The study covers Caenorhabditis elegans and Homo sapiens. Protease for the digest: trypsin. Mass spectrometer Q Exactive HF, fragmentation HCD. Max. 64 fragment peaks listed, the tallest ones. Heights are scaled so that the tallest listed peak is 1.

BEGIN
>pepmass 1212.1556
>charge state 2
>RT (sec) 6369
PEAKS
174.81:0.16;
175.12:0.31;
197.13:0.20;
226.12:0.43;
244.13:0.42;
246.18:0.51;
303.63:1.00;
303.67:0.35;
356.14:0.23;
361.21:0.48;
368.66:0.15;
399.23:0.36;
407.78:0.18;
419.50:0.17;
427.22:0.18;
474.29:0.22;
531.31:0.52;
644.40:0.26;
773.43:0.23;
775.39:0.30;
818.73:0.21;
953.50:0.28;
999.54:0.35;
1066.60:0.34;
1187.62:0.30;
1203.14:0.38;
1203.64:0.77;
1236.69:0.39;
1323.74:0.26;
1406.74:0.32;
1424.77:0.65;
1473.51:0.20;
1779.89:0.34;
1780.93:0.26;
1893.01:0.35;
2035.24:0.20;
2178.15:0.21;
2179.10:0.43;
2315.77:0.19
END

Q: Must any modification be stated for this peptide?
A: Modifications to report: none.

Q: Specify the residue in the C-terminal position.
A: Valine (V)

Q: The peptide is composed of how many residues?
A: Number of residues: 22.

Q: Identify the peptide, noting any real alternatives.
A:
1. ELRPTLNELGISTPEELGLDKV (confidence 99%)

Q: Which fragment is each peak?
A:
244.13  internal DK
246.18  y(2)
356.14  internal PEE
361.21  y(3)
399.23  b(3)
474.29  y(4)
531.31  y(5)
644.40  y(6)
773.43  y(7)
953.50  b(8)
999.54  y(9)
1066.60  b(9)
1187.62  y(11)
1203.14  precursor-H2O 2+
1203.64  precursor-NH3 2+
1236.69  b(11)
1323.74  b(12)
1406.74  b(13)-H2O
1424.77  b(13)
1779.89  b(16)
1893.01  b(17)
2178.15  b(20)